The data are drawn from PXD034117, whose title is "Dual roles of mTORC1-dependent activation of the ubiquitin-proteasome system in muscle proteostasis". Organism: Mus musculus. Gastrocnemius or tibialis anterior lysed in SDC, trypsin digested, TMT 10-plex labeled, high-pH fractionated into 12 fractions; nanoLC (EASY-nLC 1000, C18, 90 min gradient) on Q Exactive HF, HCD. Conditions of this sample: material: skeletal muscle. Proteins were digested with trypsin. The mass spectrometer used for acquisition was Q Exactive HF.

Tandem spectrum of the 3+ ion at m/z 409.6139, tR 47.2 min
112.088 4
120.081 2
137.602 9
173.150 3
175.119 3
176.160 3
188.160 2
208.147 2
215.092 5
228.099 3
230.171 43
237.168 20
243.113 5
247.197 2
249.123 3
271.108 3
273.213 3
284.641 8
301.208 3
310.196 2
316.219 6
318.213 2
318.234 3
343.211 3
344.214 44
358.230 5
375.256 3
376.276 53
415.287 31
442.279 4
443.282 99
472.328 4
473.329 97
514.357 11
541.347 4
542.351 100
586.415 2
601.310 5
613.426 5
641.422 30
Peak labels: y1 at 376.276, y2 at 473.329, y2++ at 237.168, y3 at 586.415, b1 at 344.214, b2 at 443.282, b3 at 542.351, b4 at 641.422, a1 at 316.219, a2 at 415.287, a3 at 514.357, a4 at 613.426, tag ion at 230.171
Possible peptides:
1) [TMT6plex]-NVVVIPK[TMT6plex]	0.98
Modified residues: a TMT 6/10/11-plex tag on the N-terminus and a TMT 6/10/11-plex tag on K7
Molecular formula: C52[13C]8H105N11[15N]2O13
Calculated monoisotopic mass: 1225.8164 Da
Share of listed intensity explained: 85%
Bonds covered: 6 of 6
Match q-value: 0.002
Measured neutral mass: 1225.820 Da
Order not fixed by the main ion series: none